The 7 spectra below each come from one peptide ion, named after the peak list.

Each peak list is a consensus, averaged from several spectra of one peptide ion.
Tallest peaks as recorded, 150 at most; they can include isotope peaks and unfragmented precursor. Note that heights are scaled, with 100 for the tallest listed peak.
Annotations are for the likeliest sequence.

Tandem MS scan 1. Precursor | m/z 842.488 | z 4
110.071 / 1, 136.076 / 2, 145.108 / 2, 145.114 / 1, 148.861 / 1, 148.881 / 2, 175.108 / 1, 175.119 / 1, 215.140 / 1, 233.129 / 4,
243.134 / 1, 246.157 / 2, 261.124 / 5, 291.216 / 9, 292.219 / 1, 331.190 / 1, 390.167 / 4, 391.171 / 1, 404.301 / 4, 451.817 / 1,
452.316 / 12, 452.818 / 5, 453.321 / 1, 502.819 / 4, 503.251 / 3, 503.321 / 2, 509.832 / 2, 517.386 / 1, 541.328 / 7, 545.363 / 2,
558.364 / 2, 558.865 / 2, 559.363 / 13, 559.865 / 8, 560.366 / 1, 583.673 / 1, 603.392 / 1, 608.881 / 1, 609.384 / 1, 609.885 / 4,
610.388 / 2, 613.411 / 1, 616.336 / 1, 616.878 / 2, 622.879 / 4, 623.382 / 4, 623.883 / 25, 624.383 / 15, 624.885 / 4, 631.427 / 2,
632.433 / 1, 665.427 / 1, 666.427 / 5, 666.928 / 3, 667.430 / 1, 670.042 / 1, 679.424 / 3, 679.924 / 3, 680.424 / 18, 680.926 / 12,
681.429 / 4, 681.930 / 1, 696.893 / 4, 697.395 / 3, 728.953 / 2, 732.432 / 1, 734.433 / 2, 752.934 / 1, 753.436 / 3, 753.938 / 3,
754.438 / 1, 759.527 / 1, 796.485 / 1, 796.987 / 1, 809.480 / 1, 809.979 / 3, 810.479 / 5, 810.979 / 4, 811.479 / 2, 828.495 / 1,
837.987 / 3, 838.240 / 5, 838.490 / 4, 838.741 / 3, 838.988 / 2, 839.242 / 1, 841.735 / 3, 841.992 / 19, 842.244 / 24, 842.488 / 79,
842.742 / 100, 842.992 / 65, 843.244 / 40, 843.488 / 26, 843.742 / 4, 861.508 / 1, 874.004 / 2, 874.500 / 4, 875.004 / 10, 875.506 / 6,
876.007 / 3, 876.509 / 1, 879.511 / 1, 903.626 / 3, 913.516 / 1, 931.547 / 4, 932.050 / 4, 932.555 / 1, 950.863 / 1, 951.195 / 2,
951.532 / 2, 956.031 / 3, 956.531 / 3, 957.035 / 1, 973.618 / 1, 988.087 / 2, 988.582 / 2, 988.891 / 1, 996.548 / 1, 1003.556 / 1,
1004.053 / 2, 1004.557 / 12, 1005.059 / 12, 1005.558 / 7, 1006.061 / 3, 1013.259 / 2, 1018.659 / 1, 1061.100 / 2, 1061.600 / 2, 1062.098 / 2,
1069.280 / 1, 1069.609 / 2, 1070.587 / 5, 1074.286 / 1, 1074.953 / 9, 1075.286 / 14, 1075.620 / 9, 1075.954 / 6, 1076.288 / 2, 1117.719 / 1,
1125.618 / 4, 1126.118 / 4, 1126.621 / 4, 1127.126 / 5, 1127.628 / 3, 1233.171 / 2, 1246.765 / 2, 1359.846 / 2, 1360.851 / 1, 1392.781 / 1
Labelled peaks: 136.076 [imm Y] | 145.108 [tag ion] | 215.140 [internal LE-CO] | 233.129 [internal PY-CO] | 243.134 [internal LE] | 261.124 [internal PY] | 291.216 [y_1+] | 292.219 [y_1+ isotope] | 331.190 [b_1+] | 390.167 [internal PYE] | 391.171 [internal PYE isotope] | 404.301 [y_2+] | 452.316 [y_5++] | 452.818 [y_5++ isotope] | 453.321 [y_5++ 2nd isotope] | 502.819 [b_4++] | 503.251 [internal ELPY] | 503.321 [b_4++ isotope] | 509.832 [y_6++] | 517.386 [y_3+] | 559.363 [b_5++] | 559.865 [b_5++ isotope] | 560.366 [b_5++ 2nd isotope] | 583.673 [b_10+++] | 603.392 [b_2+] | 613.411 [y_4-H2O+] | 616.336 [internal PYELL] | 616.878 [y_8++] | 623.883 [b_6++] | 624.383 [b_6++ isotope] | 624.885 [b_6++ 2nd isotope] | 631.427 [y_4+] | 632.433 [y_4+ isotope] | 670.042 [y_14+++] | 680.424 [b_7++] | 680.926 [b_7++ isotope] | 681.429 [b_7++ 2nd isotope] | 681.930 [b_7++ 3rd isotope] | 696.893 [y_9++] | 697.395 [y_9++ isotope] | 728.953 [b_8++] | 732.432 [b_3+] | 753.436 [y_10++] | 753.938 [y_10++ isotope] | 754.438 [y_10++ 2nd isotope] | 809.979 [y_11++] | 810.479 [b_9++] | 810.979 [b_9++ isotope] | 811.479 [b_9++ 2nd isotope] | 837.987 [prec-H2O++++] | 838.240 [prec-NH3++++] | 838.490 [prec-NH3++++ isotope] | 838.741 [prec-NH3++++ 2nd isotope] | 838.988 [prec-NH3++++ 3rd isotope] | 842.488 [prec++++] | 842.742 [prec++++ isotope] | 842.992 [prec++++ 2nd isotope] | 843.244 [prec++++ 3rd isotope] | 874.500 [y_12++] | 875.004 [b_10++] | 875.506 [b_10++ isotope] | 876.007 [b_10++ 2nd isotope] | 876.509 [b_10++ 3rd isotope] | 903.626 [y_5+] | 931.547 [b_11++] | 932.050 [b_11++ isotope] | 932.555 [b_11++ 2nd isotope] | 950.863 [b_18+++] | 951.195 [b_18+++ isotope] | 951.532 [b_18+++ 2nd isotope] | 956.031 [y_13++] | 956.531 [y_13++ isotope] | 957.035 [y_13++ 2nd isotope] | 988.087 [b_12++] | 988.582 [b_12++ isotope] | 1004.557 [y_14++] | 1005.059 [y_14++ isotope] | 1005.558 [y_14++ 2nd isotope] | 1006.061 [y_14++ 3rd isotope] | 1018.659 [y_6+] | 1061.100 [y_15++] | 1061.600 [y_15++ isotope] | 1062.098 [y_15++ 2nd isotope] | 1117.719 [b_5+] | 1125.618 [b_14++] | 1126.118 [b_14++ isotope] | 1126.621 [b_14++ 2nd isotope] | 1127.126 [b_14++ 3rd isotope] | 1246.765 [b_6+] | 1359.846 [b_7+] | 1360.851 [b_7+ isotope] | 1392.781 [y_9+]
Candidate: (+144.10)-WK(+144.10)EK(+144.10)LELPYELLC(+57.02)DVDK(+144.10)NLLK(+144.10) 0.99
PTMs: an iTRAQ 4-plex tag on the N-terminus, an iTRAQ 4-plex tag on K2, an iTRAQ 4-plex tag on K4, carbamidomethylation on C13, an iTRAQ 4-plex tag on K17 and an iTRAQ 4-plex tag on K21 | Order not shown by the fragments: none

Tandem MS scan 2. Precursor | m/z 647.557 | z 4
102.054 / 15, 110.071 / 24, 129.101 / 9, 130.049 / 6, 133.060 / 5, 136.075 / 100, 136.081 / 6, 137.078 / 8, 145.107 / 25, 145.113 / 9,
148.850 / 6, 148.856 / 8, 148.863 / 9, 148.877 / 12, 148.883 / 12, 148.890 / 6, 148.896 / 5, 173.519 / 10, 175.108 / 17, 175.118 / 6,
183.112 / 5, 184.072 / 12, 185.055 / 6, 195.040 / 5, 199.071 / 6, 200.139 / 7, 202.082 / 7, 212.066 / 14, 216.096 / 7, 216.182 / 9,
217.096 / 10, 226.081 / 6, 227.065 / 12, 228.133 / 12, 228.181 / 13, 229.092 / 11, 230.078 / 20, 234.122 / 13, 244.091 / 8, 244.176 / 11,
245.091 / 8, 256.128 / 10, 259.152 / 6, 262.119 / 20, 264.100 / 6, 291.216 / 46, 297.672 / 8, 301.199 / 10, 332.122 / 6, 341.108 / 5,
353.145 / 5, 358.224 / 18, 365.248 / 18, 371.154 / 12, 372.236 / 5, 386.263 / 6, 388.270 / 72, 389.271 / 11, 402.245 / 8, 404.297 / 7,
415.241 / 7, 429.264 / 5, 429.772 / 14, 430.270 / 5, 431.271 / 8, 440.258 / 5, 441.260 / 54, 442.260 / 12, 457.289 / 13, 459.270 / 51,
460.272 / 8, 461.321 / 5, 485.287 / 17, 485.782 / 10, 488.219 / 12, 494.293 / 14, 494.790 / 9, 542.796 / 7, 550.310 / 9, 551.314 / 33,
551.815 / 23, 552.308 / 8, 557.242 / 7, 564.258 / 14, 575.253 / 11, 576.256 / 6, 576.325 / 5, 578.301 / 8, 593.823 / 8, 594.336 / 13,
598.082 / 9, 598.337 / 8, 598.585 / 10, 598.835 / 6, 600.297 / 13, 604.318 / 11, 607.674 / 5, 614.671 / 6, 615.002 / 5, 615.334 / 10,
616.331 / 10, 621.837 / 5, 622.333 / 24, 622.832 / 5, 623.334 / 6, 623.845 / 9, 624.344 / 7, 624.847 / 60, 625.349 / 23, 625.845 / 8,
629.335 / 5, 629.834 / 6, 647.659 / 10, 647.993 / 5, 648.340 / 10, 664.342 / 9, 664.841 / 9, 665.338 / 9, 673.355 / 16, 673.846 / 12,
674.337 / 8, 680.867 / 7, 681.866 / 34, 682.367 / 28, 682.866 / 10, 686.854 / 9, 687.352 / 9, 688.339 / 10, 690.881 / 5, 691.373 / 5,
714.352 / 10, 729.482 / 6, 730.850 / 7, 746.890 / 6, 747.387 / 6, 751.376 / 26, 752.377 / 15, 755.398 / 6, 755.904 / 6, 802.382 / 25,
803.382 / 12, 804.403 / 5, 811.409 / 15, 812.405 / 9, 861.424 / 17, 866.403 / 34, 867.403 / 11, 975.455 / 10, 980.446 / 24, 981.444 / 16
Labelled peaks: 102.054 [imm E] | 136.075 [imm Y] | 137.078 [imm Y isotope] | 145.107 [tag ion] | 202.082 [internal DN-CO] | 216.096 [internal NT] | 216.182 [a_1+] | 226.081 [internal NE-H2O] | 230.078 [internal DN] | 234.122 [internal NF-CO] | 244.091 [internal NE] | 244.176 [b_1+] | 262.119 [internal NF] | 291.216 [y_1+] | 358.224 [b_2+] | 365.248 [y_4-H3PO4++] | 388.270 [y_2+] | 389.271 [y_2+ isotope] | 402.245 [internal EK(+144.10)] | 429.772 [y_5-H3PO4++] | 430.270 [y_5-H3PO4++ isotope] | 431.271 [a_3+] | 441.260 [b_3-H2O+] | 442.260 [b_3-H2O+ isotope] | 457.289 [y_3-H3PO4+] | 459.270 [b_3+] | 460.272 [b_3+ isotope] | 494.293 [y_6-H3PO4++] | 494.790 [y_6-H3PO4++ isotope] | 551.314 [y_7-H3PO4++] | 551.815 [y_7-H3PO4++ isotope] | 552.308 [y_7-H3PO4++ 2nd isotope] | 594.336 [a_4+] | 600.297 [y_7++] | 604.318 [b_4-H2O+] | 622.333 [b_4+] | 623.334 [b_4+ isotope] | 624.847 [y_8-H3PO4++] | 625.349 [y_8-H3PO4++ isotope] | 625.845 [y_8-H3PO4++ 2nd isotope] | 673.846 [y_8++] | 674.337 [y_8++ isotope] | 681.866 [y_9-H3PO4++] | 682.367 [y_9-H3PO4++ isotope] | 682.866 [y_9-H3PO4++ 2nd isotope] | 729.482 [y_4-H3PO4+] | 730.850 [y_9++] | 751.376 [b_5+] | 752.377 [b_5+ isotope] | 755.398 [y_10-H3PO4++] | 755.904 [y_10-H3PO4++ isotope] | 804.403 [y_10++] | 861.424 [y_11++] | 866.403 [b_6+] | 867.403 [b_6+ isotope] | 980.446 [b_7+] | 981.444 [b_7+ isotope]
Candidate: (+144.10)-VNTYEDNFNFNEEK(+144.10)S(+79.97)PK(+144.10) 0.99
PTMs: an iTRAQ 4-plex tag on the N-terminus, an iTRAQ 4-plex tag on K14, phosphorylation on S15 and an iTRAQ 4-plex tag on K17 | Order not shown by the fragments: N11-S15

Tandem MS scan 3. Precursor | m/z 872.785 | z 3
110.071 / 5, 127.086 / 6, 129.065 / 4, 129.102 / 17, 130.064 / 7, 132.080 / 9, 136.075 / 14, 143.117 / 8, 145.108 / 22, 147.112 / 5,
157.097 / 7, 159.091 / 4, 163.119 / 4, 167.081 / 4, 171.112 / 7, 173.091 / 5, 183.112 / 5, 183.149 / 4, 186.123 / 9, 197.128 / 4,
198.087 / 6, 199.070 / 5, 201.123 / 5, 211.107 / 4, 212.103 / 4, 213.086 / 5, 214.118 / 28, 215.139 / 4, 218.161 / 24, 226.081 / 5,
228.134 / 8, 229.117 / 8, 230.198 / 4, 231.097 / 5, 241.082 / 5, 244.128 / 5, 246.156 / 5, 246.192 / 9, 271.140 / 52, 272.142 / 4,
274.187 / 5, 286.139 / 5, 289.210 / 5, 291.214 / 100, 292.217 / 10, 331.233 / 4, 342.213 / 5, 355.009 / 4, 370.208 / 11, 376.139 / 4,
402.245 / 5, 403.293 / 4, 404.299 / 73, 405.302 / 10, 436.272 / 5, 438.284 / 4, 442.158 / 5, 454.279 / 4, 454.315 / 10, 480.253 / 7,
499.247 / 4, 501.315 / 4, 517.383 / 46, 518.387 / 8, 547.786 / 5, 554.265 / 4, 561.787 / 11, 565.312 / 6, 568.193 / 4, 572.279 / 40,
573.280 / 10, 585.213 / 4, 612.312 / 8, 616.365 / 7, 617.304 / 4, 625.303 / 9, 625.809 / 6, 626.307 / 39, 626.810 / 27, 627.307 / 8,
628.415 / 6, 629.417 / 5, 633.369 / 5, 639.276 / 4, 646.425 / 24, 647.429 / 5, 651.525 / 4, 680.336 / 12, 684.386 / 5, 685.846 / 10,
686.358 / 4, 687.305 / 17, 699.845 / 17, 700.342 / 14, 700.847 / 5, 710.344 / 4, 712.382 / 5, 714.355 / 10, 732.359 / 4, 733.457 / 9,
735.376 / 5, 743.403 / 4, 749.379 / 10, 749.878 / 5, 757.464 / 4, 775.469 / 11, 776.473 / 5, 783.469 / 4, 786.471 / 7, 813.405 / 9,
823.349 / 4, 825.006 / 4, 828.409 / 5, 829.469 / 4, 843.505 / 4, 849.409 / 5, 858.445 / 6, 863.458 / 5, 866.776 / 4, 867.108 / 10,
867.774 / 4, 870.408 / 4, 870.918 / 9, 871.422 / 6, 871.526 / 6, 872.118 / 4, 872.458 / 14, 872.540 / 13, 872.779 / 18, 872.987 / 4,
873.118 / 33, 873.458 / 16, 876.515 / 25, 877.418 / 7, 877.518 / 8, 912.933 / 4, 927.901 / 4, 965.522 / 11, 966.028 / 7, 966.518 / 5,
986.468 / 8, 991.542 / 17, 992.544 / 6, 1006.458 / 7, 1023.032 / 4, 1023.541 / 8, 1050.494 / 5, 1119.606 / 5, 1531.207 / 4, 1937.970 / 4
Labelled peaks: 136.075 [imm Y] | 145.108 [tag ion] | 212.103 [internal PN] | 213.086 [internal TE-H2O] | 218.161 [a_1+] | 228.134 [internal VQ] | 231.097 [internal TE] | 246.156 [b_1+] | 274.187 [y_1-NH3+] | 291.214 [y_1+] | 292.217 [y_1+ isotope] | 404.299 [y_2+] | 405.302 [y_2+ isotope] | 436.272 [internal K(+144.10)Y] | 442.158 [internal PNDD] | 480.253 [b_6++] | 517.383 [y_3+] | 518.387 [y_3+ isotope] | 554.265 [b_4-H2O+] | 561.787 [b_7++] | 565.312 [internal K(+144.10)YE] | 572.279 [b_4+] | 573.280 [b_4+ isotope] | 617.304 [b_8-H2O++] | 626.307 [b_8++] | 626.810 [b_8++ isotope] | 627.307 [b_8++ 2nd isotope] | 628.415 [y_4-H2O+] | 629.417 [y_4-H2O+ isotope] | 646.425 [y_4+] | 647.429 [y_4+ isotope] | 680.336 [internal DK(+144.10)YE] | 687.305 [b_5+] | 699.845 [b_9++] | 700.342 [b_9++ isotope] | 700.847 [b_9++ 2nd isotope] | 712.382 [internal K(+144.10)YEF] | 714.355 [internal PNDDK(+144.10)] | 749.379 [b_10++] | 749.878 [b_10++ isotope] | 757.464 [y_5-H2O+] | 775.469 [y_5+] | 776.473 [y_5+ isotope] | 813.405 [b_11++] | 866.776 [prec-H2O+++] | 867.108 [prec-NH3+++] | 870.918 [b_12++] | 871.422 [b_12++ isotope] | 872.779 [prec+++] | 873.118 [prec+++ isotope] | 873.458 [prec+++ 2nd isotope] | 876.515 [y_6+] | 877.418 [internal PNDDK(+144.10)Y] | 877.518 [y_6+ isotope] | 912.933 [b_13-NH3++] | 965.522 [y_13++] | 966.028 [y_13++ isotope] | 966.518 [y_13++ 2nd isotope] | 991.542 [y_7+] | 992.544 [y_7+ isotope] | 1023.032 [y_14++] | 1023.541 [y_14++ isotope] | 1050.494 [b_15++] | 1119.606 [y_8+]
Candidate: (+144.10)-TPNDDK(+144.10)YEFVQDTEELIK(+144.10) 0.99
PTMs: an iTRAQ 4-plex tag on the N-terminus, an iTRAQ 4-plex tag on K6 and an iTRAQ 4-plex tag on K18 | Order not shown by the fragments: P2-D4

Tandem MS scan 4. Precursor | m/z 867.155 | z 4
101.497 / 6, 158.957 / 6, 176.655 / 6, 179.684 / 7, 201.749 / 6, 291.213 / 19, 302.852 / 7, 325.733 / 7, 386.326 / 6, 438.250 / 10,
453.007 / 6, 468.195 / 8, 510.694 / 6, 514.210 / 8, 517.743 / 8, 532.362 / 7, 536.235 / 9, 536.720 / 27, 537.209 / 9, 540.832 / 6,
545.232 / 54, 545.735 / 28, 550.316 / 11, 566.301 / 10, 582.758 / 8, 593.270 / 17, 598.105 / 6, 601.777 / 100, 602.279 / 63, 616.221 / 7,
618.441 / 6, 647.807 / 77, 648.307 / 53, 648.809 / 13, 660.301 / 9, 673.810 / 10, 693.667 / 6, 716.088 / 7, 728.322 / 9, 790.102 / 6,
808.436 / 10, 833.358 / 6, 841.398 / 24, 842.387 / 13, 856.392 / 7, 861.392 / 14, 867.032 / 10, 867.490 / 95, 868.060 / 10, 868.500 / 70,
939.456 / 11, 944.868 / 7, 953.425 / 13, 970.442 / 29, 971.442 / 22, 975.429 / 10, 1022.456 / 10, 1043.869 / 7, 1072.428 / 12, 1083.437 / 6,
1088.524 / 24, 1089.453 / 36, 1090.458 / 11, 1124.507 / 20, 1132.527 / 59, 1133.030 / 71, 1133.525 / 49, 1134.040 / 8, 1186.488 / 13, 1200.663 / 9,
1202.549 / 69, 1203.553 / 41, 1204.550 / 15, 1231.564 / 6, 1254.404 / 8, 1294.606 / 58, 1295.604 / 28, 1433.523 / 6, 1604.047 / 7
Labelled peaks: 291.213 [y_1+] | 438.250 [y_2+] | 566.301 [y_3+] | 616.221 [internal PEEME] | 647.807 [y_9++] | 648.307 [y_9++ isotope] | 648.809 [y_9++ 2nd isotope] | 660.301 [b_5+] | 808.436 [y_5+] | 861.392 [b_7+] | 939.456 [y_6+] | 975.429 [b_8+] | 1072.428 [b_9-NH3+] | 1089.453 [b_9+] | 1090.458 [b_9+ isotope] | 1132.527 [y_18++] | 1133.030 [y_18++ isotope] | 1133.525 [y_18++ 2nd isotope] | 1134.040 [y_18++ 3rd isotope] | 1202.549 [b_10+] | 1203.553 [b_10+ isotope] | 1204.550 [b_10+ 2nd isotope] | 1294.606 [y_9+] | 1295.604 [y_9+ isotope]
Candidate: (+144.10)-TNANDNSNNLPIDNSSNIEPEEMEIQM(+15.99)K(+144.10) 0.90
PTMs: an iTRAQ 4-plex tag on the N-terminus, oxidation on M27 and an iTRAQ 4-plex tag on K28 | Order not shown by the fragments: T1-D5, N6-S7, P11-E19, P20-E22, E24-I25

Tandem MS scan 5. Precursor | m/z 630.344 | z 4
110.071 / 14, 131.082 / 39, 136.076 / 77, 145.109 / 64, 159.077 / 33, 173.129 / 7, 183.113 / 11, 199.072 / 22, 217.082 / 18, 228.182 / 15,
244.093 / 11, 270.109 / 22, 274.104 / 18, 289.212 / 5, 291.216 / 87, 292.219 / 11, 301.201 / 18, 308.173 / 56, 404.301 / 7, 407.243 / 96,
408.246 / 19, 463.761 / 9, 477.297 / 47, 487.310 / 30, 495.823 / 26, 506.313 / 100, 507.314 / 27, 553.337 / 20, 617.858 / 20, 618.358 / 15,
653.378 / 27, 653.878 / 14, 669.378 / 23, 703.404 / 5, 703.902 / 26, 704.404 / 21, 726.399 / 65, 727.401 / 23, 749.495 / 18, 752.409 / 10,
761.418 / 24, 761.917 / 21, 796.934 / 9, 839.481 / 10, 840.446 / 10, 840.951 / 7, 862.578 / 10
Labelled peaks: 131.082 [internal SA-CO] | 136.076 [imm Y] | 145.109 [tag ion] | 159.077 [internal SA] | 199.072 [internal DT-H2O] | 217.082 [internal DT] | 244.093 [internal DQ] | 274.104 [internal SAD] | 291.216 [y_1+] | 292.219 [y_1+ isotope] | 308.173 [b_1+] | 407.243 [b_2+] | 408.246 [b_2+ isotope] | 477.297 [y_2+] | 487.310 [y_5-NH3++] | 495.823 [y_5++] | 506.313 [b_3+] | 507.314 [b_3+ isotope] | 553.337 [y_6++] | 617.858 [y_7++] | 618.358 [y_7++ isotope] | 653.378 [y_8++] | 653.878 [y_8++ isotope] | 669.378 [b_4+] | 703.902 [y_9++] | 704.404 [y_9++ isotope] | 726.399 [b_5+] | 727.401 [b_5+ isotope] | 749.495 [y_3+] | 752.409 [y_10-H2O++] | 761.418 [y_10++] | 761.917 [y_10++ isotope] | 796.934 [y_11++] | 839.481 [b_6+] | 840.446 [y_12++] | 840.951 [y_12++ isotope] | 862.578 [y_4+]
Candidate: (+144.10)-YVVYGLSADTAEDQLK(+144.10)WK(+144.10) 0.99
PTMs: an iTRAQ 4-plex tag on the N-terminus, an iTRAQ 4-plex tag on K16 and an iTRAQ 4-plex tag on K18 | Order not shown by the fragments: none

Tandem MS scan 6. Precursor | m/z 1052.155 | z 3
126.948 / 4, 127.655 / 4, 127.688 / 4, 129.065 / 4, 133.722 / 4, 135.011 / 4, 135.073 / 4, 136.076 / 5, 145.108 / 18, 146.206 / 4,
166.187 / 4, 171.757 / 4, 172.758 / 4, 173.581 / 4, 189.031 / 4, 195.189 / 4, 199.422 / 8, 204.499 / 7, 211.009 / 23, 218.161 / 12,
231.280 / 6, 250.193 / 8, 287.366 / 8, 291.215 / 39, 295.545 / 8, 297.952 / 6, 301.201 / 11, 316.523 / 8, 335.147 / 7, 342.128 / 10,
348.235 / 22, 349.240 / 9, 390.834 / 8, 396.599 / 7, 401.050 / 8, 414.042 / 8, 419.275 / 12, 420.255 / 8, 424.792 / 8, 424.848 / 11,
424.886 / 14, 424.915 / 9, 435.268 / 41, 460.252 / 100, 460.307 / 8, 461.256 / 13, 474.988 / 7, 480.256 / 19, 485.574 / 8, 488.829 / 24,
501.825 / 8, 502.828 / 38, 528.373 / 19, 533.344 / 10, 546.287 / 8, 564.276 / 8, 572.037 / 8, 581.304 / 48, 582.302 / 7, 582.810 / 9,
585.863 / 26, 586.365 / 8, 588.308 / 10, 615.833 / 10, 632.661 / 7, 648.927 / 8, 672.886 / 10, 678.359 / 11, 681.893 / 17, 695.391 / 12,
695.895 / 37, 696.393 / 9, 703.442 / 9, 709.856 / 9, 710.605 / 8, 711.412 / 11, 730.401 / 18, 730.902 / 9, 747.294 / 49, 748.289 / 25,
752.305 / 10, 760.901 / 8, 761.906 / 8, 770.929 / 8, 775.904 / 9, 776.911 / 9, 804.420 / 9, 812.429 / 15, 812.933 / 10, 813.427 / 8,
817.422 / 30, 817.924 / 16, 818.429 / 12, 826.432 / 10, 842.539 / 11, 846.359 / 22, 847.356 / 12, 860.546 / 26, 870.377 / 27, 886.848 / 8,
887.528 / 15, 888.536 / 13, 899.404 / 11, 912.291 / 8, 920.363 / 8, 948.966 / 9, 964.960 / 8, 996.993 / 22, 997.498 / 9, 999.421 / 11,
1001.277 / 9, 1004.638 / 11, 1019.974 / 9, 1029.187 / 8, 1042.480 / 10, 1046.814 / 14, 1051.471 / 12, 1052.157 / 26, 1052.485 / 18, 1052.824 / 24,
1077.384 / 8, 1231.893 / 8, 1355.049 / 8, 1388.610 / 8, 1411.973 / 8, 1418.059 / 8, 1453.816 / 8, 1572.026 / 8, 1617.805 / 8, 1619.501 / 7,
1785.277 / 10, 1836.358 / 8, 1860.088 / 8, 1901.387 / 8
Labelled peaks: 136.076 [imm Y] | 145.108 [tag ion] | 218.161 [a_1+] | 342.128 [internal PED] | 460.252 [b_3+] | 461.256 [b_3+ isotope] | 480.256 [y_4+] | 502.828 [b_5++] | 564.276 [y_5-NH3+] | 581.304 [y_5+] | 582.302 [y_5+ isotope] | 695.895 [b_8++] | 696.393 [b_8++ isotope] | 752.305 [y_12++] | 775.904 [b_9++] | 817.422 [b_10-H2O++] | 817.924 [b_10-H2O++ isotope] | 818.429 [b_10-H2O++ 2nd isotope] | 826.432 [b_10++] | 870.377 [y_7+] | 996.993 [b_13++] | 997.498 [b_13++ isotope] | 999.421 [y_8+] | 1004.638 [b_5+] | 1052.157 [prec+++] | 1052.485 [prec+++ isotope] | 1052.824 [prec+++ 2nd isotope]
Candidate: (+144.10)-TVDK(+144.10)K(+144.10)PC(+57.02)EC(+57.02)TPEDYEC(+57.02)ETGFTR 0.90
PTMs: an iTRAQ 4-plex tag on the N-terminus, an iTRAQ 4-plex tag on K4, an iTRAQ 4-plex tag on K5, carbamidomethylation on C7, carbamidomethylation on C9 and carbamidomethylation on C16 | Order not shown by the fragments: T1-D3, P6-E8, P11-D13, C16-E17, G19-R22

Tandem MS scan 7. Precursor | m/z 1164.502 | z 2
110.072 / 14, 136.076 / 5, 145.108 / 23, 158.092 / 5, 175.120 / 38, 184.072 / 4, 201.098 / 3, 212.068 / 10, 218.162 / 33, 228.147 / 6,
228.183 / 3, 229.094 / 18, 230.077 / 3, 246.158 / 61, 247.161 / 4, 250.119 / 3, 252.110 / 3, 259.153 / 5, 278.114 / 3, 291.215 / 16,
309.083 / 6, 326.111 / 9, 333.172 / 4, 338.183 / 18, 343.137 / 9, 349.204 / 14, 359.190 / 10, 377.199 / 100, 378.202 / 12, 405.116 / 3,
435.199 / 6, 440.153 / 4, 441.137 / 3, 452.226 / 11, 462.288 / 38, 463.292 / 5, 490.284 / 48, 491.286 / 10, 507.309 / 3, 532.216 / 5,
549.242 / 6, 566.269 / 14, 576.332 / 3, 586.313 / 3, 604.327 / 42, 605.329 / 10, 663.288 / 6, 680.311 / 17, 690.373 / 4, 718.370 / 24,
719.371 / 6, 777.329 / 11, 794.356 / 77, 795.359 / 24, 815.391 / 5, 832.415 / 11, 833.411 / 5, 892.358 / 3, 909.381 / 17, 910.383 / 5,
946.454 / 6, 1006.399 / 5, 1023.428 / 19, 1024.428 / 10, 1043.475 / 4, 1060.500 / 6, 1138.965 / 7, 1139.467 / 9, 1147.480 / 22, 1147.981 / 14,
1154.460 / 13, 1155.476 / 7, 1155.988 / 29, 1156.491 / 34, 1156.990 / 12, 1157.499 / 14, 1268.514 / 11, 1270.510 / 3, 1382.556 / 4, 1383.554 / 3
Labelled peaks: 136.076 [imm Y] | 145.108 [tag ion] | 158.092 [y_1-NH3+] | 175.120 [y_1+] | 201.098 [internal NN-CO] | 218.162 [a_1+] | 229.094 [internal NN] | 230.077 [internal ND] | 246.158 [b_1+] | 247.161 [b_1+ isotope] | 250.119 [internal NY-CO] | 278.114 [internal NY] | 338.183 [y_2+] | 343.137 [internal NNN] | 349.204 [a_2+] | 359.190 [b_2-H2O+] | 377.199 [b_2+] | 378.202 [b_2+ isotope] | 435.199 [y_3-NH3+] | 452.226 [y_3+] | 462.288 [a_3+] | 463.292 [a_3+ isotope] | 490.284 [b_3+] | 491.286 [b_3+ isotope] | 549.242 [y_4-NH3+] | 566.269 [y_4+] | 576.332 [a_4+] | 586.313 [b_4-H2O+] | 604.327 [b_4+] | 605.329 [b_4+ isotope] | 663.288 [y_5-NH3+] | 680.311 [y_5+] | 690.373 [a_5+] | 718.370 [b_5+] | 719.371 [b_5+ isotope] | 777.329 [y_6-NH3+] | 794.356 [y_6+] | 795.359 [y_6+ isotope] | 815.391 [b_6-NH3+] | 832.415 [b_6+] | 833.411 [b_6+ isotope] | 892.358 [y_7-NH3+] | 909.381 [y_7+] | 910.383 [y_7+ isotope] | 946.454 [b_7+] | 1006.399 [y_8-NH3+] | 1023.428 [y_8+] | 1024.428 [y_8+ isotope] | 1043.475 [b_8-NH3+] | 1060.500 [b_8+] | 1154.460 [y_9+] | 1155.476 [y_9+ isotope] | 1155.988 [prec-NH3++] | 1156.491 [prec-NH3++ isotope] | 1156.990 [prec-NH3++ 2nd isotope] | 1157.499 [prec-NH3++ 3rd isotope] | 1268.514 [y_10+] | 1382.556 [y_11+] | 1383.554 [y_11+ isotope]
Candidate: (+144.10)-TMINNNNNNMNDNNNNYR 0.99
PTMs: an iTRAQ 4-plex tag on the N-terminus | Order not shown by the fragments: none

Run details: This one is from Plasmodium falciparum. How were the ions fragmented? By HCD.